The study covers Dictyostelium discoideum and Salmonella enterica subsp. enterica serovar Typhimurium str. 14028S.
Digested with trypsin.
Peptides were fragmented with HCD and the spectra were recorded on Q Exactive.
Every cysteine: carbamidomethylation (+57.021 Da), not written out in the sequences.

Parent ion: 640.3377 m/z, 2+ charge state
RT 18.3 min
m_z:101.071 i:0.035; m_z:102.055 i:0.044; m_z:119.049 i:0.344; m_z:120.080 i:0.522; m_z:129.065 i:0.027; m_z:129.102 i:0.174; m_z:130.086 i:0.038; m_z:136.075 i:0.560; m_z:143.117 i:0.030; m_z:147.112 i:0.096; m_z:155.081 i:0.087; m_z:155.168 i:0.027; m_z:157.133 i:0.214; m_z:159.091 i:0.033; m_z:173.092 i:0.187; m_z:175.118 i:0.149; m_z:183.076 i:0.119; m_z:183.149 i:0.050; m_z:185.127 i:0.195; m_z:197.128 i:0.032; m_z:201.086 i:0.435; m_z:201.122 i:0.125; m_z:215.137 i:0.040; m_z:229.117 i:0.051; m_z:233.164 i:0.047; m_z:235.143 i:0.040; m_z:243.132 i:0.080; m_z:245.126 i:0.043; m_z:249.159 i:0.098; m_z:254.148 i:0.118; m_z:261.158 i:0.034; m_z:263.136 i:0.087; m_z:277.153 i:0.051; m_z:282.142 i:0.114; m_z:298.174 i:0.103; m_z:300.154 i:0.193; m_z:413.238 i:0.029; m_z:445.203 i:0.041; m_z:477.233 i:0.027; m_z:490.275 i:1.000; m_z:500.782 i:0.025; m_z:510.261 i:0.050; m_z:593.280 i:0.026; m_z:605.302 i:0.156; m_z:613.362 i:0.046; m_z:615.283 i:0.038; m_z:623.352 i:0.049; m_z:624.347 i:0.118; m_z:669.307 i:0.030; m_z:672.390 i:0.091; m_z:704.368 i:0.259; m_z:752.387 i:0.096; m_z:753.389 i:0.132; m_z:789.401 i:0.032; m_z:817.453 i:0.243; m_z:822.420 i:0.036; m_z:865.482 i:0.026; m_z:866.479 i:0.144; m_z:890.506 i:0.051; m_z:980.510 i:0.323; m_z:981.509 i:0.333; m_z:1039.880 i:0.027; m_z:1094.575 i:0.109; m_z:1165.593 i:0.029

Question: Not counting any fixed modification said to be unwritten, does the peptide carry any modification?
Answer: None to report.

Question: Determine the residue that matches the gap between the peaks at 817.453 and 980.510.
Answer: The gap comes to 163.057. The residue that fits is tyrosine (Y), residue mass 163.063.

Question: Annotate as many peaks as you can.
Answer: y1 175.118, y4 490.275, y5 605.302, y6 704.368, y7 817.453, y8 980.510, b2 201.086, b3 300.154, b2-H2O 183.076, b3-H2O 282.142, b4-H2O 445.203, a1 102.055, a2 173.092, internal VY-CO 235.143, internal PF 245.126, internal YL-CO 249.159, internal VY 263.136, internal YL 277.153, imm. F 120.080, imm. Y 136.075, y8+i 981.509

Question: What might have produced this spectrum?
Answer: EAVYLVDPFAR - 99%
Likely co-fragmented peptide: LALDLEIATYR (2+), giving b2 185.127, b4 413.238, y4 510.261, y5 623.352, y6 752.387